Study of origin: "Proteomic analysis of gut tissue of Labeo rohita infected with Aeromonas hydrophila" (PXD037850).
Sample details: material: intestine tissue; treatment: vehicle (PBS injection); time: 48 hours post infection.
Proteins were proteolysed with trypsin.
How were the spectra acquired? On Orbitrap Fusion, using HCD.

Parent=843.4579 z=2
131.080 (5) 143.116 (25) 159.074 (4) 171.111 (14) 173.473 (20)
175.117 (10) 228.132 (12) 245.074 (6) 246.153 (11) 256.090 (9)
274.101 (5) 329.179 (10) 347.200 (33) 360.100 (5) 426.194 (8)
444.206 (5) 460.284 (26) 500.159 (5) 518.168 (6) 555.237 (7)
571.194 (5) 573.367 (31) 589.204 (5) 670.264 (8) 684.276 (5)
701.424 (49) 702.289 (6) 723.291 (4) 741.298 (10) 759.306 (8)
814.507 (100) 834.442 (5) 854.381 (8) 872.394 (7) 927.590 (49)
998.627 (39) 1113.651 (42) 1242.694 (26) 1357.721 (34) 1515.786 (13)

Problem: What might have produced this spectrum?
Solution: GLGTDEDAILQLLTAR - 0.99

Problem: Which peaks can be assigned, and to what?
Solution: GT-CO internal at 131.080; a2 at 143.116; GT internal at 159.074; b2 at 171.111; y1 at 175.117; b3 at 228.132; DE internal at 245.074; y2 at 246.153; GTD-H2O internal at 256.090; GTD internal at 274.101; b4 at 329.179; y3 at 347.200; DED internal at 360.100; b5-H2O at 426.194; b5 at 444.206; y4 at 460.284; b6-H2O at 555.237; y5 at 573.367; b7-H2O at 670.264; y6 at 701.424; b8-H2O at 741.298; b8 at 759.306; y7 at 814.507; parent-H2O²⁺ at 834.442; b9-H2O at 854.381; b9 at 872.394; y8 at 927.590; y9 at 998.627; y10 at 1113.651; y11 at 1242.694; y12 at 1357.721; y14 at 1515.786

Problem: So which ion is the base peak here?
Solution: m/z 814.507 represents y7, namely the last 7 residues (LQLLTAR), charge 1+.

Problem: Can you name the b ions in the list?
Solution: b2, b3, b4, b5, b8 and b9.

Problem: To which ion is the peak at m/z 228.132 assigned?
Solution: m/z 228.132, ion b3, the first 3 residues (GLG), charge 1+.